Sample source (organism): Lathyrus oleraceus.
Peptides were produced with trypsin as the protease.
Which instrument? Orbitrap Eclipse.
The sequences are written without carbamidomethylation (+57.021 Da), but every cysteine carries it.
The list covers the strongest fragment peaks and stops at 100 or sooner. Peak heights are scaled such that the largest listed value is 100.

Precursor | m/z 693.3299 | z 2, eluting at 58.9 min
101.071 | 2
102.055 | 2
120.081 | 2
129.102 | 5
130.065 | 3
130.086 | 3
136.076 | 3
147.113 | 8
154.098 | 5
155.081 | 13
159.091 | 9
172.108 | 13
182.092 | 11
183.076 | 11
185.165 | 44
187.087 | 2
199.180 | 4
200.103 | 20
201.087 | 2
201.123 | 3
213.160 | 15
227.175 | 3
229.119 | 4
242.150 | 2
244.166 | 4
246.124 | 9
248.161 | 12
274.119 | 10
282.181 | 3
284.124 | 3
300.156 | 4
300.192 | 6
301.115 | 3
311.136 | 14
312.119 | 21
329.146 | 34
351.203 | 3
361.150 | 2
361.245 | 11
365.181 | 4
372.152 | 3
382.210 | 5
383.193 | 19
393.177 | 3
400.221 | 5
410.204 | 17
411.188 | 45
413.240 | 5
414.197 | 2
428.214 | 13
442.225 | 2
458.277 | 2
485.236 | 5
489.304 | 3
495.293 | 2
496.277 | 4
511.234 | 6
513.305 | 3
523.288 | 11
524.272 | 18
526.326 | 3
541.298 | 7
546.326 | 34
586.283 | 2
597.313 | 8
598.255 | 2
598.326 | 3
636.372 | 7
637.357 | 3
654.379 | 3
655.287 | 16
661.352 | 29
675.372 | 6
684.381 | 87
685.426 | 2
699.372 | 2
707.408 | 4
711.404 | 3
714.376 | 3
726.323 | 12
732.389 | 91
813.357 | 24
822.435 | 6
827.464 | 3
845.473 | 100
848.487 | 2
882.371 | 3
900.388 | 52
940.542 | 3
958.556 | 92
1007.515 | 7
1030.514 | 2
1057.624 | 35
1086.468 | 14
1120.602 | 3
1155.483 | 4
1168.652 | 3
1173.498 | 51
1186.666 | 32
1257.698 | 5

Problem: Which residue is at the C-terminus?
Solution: Lysine, i.e. K.

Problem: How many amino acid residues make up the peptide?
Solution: 13 residues in total.

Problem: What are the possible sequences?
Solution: VISWSSAGSCGFK
Posterior probability: 99%

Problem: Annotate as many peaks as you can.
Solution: 120.08 (imm(F)), 129.10 (y1-H2O), 130.09 (y1-NH3), 147.11 (y1), 159.09 (imm(W)), 185.17 (a2), 213.16 (b2), 282.18 (b3-H2O), 300.19 (b3), 351.20 (y3), 361.15 (internal-SWS), 511.23 (y4), 655.29 (y6), 726.32 (y7), 813.36 (y8), 882.37 (y9-H2O), 900.39 (y9), 1086.47 (y10), 1155.48 (y11-H2O), 1173.50 (y11)
Apparently also in the isolation window: QAEVLLADGQLTK (2+, m/z 693.39): 200.10 (b2), 248.16 (y2), 329.15 (b3), 361.25 (y3), 428.21 (b4), 489.30 (y4), 541.30 (b5), 546.33 (y5), 654.38 (b6), 661.35 (y6), 732.39 (y7), 845.47 (y8), 958.56 (y9), 1057.62 (y10), 1186.67 (y11), 1257.70 (y12)